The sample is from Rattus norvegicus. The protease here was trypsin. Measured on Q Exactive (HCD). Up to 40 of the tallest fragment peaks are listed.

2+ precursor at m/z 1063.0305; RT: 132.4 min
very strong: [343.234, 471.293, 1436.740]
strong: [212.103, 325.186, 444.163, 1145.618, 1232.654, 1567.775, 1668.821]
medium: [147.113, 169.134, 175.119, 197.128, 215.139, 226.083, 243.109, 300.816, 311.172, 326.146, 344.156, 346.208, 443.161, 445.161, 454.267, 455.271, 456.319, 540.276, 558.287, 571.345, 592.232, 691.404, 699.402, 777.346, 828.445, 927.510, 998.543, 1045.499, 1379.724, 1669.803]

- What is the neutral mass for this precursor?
  2124.046 Da, found by subtracting 1.00728 from the m/z and multiplying the difference by 2.

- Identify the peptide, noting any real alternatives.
  LTNQTMGFSFAVEQDIPVK (prob. 0.90)

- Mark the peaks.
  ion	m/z
y1	147.11
y3	343.23
y4	456.32
y5	571.35
y6	699.40
y7	828.45
y8	927.51
y9	998.54
y10	1145.62
y11	1232.65
y12	1379.72
y13	1436.74
y14	1567.78
y15	1668.82
b2	215.14
b5	558.29
b2-H2O	197.13
b3-H2O	311.17
b5-H2O	540.28
internal NQ	243.11
internal TNQ-H2O	326.15
internal TNQ	344.16